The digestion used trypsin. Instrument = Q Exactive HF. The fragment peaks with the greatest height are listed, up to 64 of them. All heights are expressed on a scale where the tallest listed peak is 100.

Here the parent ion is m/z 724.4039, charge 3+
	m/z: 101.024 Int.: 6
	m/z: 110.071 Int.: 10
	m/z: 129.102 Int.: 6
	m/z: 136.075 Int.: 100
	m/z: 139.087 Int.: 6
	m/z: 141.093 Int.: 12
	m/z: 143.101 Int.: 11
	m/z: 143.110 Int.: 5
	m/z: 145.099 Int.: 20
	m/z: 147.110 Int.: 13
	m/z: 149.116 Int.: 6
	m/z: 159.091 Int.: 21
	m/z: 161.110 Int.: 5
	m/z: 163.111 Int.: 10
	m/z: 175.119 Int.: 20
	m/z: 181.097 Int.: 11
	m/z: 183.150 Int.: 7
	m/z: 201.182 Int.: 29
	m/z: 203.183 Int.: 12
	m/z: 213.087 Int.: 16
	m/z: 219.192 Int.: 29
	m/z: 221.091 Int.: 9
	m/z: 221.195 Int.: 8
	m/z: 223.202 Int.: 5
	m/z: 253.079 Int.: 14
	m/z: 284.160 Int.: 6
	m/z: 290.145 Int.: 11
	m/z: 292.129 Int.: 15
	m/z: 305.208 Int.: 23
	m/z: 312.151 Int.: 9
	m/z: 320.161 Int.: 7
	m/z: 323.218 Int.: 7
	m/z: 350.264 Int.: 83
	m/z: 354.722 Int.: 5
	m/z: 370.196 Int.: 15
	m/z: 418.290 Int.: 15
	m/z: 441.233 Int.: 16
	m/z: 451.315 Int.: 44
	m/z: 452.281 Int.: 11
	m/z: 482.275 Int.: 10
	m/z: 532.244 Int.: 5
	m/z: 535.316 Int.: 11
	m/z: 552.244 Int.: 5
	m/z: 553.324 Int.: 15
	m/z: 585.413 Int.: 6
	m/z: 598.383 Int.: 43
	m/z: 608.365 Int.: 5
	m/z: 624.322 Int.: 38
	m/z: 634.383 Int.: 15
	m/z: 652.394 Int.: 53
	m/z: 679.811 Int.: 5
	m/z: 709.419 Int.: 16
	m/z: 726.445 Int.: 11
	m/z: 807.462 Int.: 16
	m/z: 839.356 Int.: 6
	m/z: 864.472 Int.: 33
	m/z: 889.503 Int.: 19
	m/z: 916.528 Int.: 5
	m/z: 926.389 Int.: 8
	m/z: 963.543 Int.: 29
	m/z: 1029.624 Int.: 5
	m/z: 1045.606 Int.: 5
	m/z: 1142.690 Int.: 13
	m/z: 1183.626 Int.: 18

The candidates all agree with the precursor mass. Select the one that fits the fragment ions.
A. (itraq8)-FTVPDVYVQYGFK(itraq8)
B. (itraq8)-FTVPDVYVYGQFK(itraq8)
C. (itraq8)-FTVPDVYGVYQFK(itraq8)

C. A count of matched b and y ions gives 8 for A, 9 for B and 11 for C.

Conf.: firm, 99%
Fragment ions:
mz,ion
136.08,Y immonium
213.09,internal-PD
221.09,internal-YG
292.13,internal-YQ
312.15,internal-VPD
320.16,internal-VYG
451.32,y1
452.28,b1
535.32,b2-H2O
553.32,b2
598.38,y2
634.38,b3-H2O
652.39,b3
709.42,y3-NH3
726.45,y3
864.47,b5
889.50,y4
963.54,b6
1045.61,y6
1183.63,b8